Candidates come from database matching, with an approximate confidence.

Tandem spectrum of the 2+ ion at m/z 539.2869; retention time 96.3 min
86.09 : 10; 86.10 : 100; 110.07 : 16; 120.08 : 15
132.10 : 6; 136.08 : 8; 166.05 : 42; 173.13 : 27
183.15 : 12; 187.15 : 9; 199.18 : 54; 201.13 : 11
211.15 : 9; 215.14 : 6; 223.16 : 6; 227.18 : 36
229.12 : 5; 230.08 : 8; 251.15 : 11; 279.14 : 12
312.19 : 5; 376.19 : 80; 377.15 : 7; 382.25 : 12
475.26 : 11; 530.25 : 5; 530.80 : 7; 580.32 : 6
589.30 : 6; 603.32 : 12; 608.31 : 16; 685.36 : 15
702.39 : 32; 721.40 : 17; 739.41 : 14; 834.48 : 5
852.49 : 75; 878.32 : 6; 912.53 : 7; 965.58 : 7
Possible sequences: {"LLDNFVPLM[+15.9949]": "99%"}
Modified residues: oxidation on M9
Molecular formula: C50H80N10O14S
Mass error: +1.5 ppm
Explained intensity: 64%
Cleavages seen: 5 of 8
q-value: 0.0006
Protein match: Kelch-like protein 15 (KLHL15, Q96M94)
Protein positions: 158-166
Taxon: Homo sapiens
Precursor neutral mass: 1076.559 Da
Marked peaks: immonium L/I at 86.10 | y3 at 376.19 | a2 at 199.18 | y1 at 166.05 | b2 at 227.18 | b6 at 702.39 | immonium F at 120.08 | b6-NH3 at 685.36 | b5 at 603.32 | internal PL-CO at 183.15 | y2 at 279.14 | internal LD-CO at 201.13 | y4 at 475.26 | internal PL at 211.15 | internal DN at 230.08 | b8 at 912.53 | internal DNF at 377.15 | y2-CH4SO at 215.14 | internal LD at 229.12 | y3-CH4SO at 312.19
Probably mixed in: LIIDEIHLL [z=2] - y1 at 132.10 | y3 at 382.25 | y6 at 739.41 | b7 at 834.48 | y7 at 852.49 | y8 at 965.58

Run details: The analysed material came from Homo sapiens. Sample conditions: run type: fraction series; strain: SK-N-MC expressing HLA-A*02:01; material: cells; health: Ewing sarcoma; treatment: interferon gamma; dose: 100 IU/mL; time: 24 h; extract: HLA class I peptides (bb7.2 immunoprecipitation); fraction: 1. Enzyme field: none; sample not digested. The fragmentation method was HCD, and the measurements were made on Orbitrap Fusion.